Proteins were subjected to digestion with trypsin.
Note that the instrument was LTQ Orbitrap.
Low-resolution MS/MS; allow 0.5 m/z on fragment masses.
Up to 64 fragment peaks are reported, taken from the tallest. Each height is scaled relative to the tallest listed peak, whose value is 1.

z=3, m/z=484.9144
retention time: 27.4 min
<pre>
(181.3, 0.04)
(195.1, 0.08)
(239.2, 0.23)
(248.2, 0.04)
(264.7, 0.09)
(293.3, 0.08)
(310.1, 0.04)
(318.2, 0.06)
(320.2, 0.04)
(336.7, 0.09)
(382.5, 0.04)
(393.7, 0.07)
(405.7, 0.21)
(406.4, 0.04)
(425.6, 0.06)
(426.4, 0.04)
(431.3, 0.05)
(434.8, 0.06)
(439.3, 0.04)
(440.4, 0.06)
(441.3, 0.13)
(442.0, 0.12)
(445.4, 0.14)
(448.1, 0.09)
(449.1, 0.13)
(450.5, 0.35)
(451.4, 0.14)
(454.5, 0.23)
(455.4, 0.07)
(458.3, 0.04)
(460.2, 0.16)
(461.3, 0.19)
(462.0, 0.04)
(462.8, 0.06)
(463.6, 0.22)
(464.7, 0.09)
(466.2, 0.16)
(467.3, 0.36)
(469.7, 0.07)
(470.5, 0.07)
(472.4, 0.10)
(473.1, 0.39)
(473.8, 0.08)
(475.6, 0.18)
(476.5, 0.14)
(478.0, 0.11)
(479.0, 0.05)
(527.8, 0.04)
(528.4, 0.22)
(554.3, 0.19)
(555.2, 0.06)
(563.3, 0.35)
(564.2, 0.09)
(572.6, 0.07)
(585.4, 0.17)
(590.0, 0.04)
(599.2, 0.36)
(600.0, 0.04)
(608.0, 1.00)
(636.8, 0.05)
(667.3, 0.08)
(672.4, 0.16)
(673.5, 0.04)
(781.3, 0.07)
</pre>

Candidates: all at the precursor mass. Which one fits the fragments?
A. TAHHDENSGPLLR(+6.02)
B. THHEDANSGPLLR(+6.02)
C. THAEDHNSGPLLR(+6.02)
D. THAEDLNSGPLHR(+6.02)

D, peptide THAEDLNSGPLHR(+6.02). Tally of matched b and y ions: 5 for A, 6 for B, 10 for C and 22 for D.

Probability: 0.99
Fragment ions: 181.3 (y1+), 239.2 (b2+), 264.7 (y4++), 310.1 (b3+), 318.2 (y2+), 336.7 (y6++), 393.7 (y7++), 405.7 (y11+++), 431.3 (y3+), 434.8 (b8++), 439.3 (b4+), 450.5 (y8++), 463.6 (b9++), 528.4 (y4+), 554.3 (b5+), 555.2 (b5+ isotope), 563.3 (y10-H2O++), 585.4 (y5+), 608.0 (y11++), 667.3 (b6+), 672.4 (y6+), 673.5 (y6+ isotope), 781.3 (b7+)